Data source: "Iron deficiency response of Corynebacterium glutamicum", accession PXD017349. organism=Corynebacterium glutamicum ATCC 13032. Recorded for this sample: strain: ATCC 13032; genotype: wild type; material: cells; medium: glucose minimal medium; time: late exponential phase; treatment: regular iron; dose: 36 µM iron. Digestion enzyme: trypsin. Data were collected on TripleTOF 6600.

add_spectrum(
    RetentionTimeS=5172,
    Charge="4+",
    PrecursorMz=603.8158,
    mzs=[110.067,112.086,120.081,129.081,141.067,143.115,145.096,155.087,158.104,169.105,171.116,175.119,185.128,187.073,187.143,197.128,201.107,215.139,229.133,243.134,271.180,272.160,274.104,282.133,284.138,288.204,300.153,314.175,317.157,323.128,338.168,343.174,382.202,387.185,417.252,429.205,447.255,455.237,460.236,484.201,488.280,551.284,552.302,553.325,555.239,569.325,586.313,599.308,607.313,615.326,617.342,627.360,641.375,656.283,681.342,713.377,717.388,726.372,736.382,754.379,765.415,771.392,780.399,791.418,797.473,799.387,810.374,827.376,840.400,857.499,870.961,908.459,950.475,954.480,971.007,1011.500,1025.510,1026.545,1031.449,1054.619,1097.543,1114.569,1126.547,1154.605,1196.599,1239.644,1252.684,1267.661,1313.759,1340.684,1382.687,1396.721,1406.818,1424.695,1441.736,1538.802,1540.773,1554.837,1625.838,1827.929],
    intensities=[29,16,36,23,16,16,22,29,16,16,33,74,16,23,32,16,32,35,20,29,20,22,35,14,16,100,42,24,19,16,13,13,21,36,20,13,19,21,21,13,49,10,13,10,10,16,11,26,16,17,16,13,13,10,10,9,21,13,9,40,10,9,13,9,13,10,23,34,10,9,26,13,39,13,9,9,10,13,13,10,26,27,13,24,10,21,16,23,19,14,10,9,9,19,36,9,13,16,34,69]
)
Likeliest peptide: ATIGEISDALEVVFGRHEAEIR, probability 98%
Modifications: none
Molecular formula: C105H170N30O35
Bonds covered: 12 of 21
From protein: methylmalonyl-CoA mutase (Cgl1529, Q8NQA9)
Protein positions: 541-562
Protein's organism: Corynebacterium glutamicum
Order not shown by the fragments: A1-E5, D8-A9, E11-V13, F14-R16
Fragment matches: 112.086 = imm(R-NH3); 120.081 = imm(F); 145.096 = a2; 175.119 = y1; 271.180 = y2-NH3; 272.160 = int TIG; 274.104 = int SDA; 288.204 = y2; 300.153 = int IGE; 387.185 = int GEIS; 417.252 = y3; 488.280 = y4; 599.308 = b17 3+; 736.382 = y6-H2O; 754.379 = y6; 840.400 = b9-H2O; 870.961 = y15 2+; 950.475 = y8-NH3; 954.480 = b18-NH3 2+; 971.007 = y17 2+; 1026.545 = y18-H2O 2+; 1097.543 = y9-NH3; 1114.569 = y9; 1196.599 = y10-NH3; 1441.736 = y12; 1554.837 = y13; 1827.929 = y16